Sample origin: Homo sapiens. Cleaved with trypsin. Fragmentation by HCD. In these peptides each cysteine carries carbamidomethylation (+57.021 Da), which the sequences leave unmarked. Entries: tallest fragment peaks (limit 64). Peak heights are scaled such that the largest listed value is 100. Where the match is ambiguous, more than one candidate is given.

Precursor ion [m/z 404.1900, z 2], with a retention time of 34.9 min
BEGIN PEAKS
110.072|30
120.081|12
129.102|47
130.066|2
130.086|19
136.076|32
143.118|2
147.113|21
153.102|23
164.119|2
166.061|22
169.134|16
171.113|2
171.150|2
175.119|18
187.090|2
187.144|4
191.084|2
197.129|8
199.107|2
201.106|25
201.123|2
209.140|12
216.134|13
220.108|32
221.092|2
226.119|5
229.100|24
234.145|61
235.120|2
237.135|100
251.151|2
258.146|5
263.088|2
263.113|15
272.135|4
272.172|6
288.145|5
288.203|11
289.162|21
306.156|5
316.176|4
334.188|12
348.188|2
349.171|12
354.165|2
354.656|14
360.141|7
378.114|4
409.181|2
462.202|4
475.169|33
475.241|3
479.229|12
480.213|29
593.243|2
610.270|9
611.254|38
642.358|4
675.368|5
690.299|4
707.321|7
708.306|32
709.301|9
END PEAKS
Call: VPMMN(+0.98)SK, 0.99
Share of listed intensity explained: 41% | Bond coverage: 6 of 6 | From protein: Plasma protease C1 inhibitor (SERPING1, P05155) | Protein positions: 322-328
Annotated peaks: y1-18 (129.102), y1-17 (130.086), y1 (147.113), a2 (169.134), b2 (197.129), y2-18 (216.134), y2 (234.145), y3 (349.171), y6(2+) (354.656), int(PMM) (360.141), int(MMN(+0.98)) (378.114), y4-18 (462.202), int(PMMN(+0.98)) (475.169), y4 (480.213), y5-18 (593.243), y5 (611.254), y6-18 (690.299), y6 (708.306)